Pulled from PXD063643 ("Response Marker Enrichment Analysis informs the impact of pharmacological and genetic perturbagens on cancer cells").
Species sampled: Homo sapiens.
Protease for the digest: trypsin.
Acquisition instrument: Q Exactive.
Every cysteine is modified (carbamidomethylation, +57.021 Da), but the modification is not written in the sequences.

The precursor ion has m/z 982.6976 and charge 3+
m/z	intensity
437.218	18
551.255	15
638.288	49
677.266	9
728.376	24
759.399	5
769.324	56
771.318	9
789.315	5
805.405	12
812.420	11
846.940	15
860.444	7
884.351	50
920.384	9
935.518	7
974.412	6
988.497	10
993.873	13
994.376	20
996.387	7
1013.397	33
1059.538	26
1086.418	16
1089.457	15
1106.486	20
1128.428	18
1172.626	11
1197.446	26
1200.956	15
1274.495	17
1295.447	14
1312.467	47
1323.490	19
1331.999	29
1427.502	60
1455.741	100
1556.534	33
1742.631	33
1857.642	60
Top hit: not identified
Observed mass: 2945.071 Da